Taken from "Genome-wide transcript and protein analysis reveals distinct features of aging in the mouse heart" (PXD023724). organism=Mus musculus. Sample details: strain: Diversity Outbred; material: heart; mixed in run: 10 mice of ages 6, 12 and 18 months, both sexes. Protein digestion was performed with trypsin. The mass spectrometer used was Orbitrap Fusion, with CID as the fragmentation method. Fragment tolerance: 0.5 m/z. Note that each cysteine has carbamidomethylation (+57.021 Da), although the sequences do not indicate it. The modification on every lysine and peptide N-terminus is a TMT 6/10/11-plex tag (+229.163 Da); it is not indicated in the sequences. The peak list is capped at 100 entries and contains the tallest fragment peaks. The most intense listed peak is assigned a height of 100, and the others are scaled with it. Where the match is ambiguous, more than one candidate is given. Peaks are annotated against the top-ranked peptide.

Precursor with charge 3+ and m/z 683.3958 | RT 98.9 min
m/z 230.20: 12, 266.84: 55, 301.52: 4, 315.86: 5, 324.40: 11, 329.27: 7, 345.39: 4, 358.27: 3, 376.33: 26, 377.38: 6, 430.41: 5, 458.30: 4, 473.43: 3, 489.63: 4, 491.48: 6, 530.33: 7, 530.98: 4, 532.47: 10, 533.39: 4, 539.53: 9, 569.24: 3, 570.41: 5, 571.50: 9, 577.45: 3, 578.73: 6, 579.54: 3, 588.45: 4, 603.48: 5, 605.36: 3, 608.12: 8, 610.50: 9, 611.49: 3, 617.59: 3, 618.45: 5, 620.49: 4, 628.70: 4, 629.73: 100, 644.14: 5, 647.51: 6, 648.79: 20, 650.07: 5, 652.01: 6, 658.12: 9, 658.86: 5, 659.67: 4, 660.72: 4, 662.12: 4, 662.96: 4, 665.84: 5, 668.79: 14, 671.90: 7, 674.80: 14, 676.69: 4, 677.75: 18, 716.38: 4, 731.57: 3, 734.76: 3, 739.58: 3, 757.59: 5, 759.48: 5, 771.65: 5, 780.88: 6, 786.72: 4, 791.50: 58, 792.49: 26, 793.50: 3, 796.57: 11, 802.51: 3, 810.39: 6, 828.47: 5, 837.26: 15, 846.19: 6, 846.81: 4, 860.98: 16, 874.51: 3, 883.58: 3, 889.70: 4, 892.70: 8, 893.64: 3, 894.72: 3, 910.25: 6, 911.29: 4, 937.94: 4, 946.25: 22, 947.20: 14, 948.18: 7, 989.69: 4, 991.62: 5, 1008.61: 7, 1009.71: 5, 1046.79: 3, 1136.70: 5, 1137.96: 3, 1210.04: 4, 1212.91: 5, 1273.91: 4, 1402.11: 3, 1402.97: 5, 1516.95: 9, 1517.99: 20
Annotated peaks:
ion	m/z
y2++	266.84
y3++	324.40
b1	329.27
y1	376.33
y1 13C	377.38
b2	430.41
y2	532.47
y2 13C	533.39
b9-H2O++	571.50
b3	577.45
y9++	629.73
y3	647.51
parent-H2O+++	677.75
b5	791.50
b5 13C	792.49
b13++	837.26
y5	889.70
b6	892.70
b6 13C	893.64
b7	989.69
b8	1046.79
b12	1516.95
Assignment: VTFVDTPGIIEN(+0.98)RK
Confidence: 99%
Modifications: deamidation on N12 | Molecular formula: C87[13C]8H156N20[15N]2O27 | Error: -3.1 ppm | Bonds covered: 11 of 13 | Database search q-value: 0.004 | Protein: Sarcalumenin (Srl, Q7TQ48) | Location: 185-198 | Species: Mus musculus